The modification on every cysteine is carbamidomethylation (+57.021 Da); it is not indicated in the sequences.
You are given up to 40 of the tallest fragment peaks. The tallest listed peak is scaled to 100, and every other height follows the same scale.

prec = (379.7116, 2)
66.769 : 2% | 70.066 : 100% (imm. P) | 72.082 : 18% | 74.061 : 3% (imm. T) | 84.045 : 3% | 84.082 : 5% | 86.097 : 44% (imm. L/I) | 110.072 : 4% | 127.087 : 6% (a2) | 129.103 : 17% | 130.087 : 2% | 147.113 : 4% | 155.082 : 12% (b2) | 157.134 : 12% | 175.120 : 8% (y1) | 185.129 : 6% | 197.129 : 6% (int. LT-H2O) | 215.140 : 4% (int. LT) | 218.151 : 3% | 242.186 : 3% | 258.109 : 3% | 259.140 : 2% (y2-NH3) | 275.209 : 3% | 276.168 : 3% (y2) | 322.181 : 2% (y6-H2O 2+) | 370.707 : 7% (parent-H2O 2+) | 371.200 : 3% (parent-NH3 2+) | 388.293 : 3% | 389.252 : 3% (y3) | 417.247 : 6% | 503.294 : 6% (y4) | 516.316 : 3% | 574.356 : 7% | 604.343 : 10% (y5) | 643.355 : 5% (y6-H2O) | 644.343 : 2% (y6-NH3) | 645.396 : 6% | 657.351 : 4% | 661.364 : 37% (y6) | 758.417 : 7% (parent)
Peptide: PGTNLTR
Confidence: 0.99
Modified residues: none | Monoisotopic mass: 757.4083 Da | Mass error: +0.5 ppm | Matched intensity: 71% | Bond coverage: 6 of 6 | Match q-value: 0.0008 | Measured neutral mass: 757.409 Da

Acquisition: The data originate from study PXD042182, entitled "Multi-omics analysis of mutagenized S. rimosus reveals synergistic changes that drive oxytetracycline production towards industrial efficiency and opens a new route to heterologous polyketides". The biological source of the sample is Streptomyces rimosus subsp. rimosus. Sample details: material: cells. Cleavage enzyme: trypsin. The data come from Q Exactive HF. These are deconvoluted peaks, so an ion of higher charge, the precursor included, can appear at its 1+ m/z.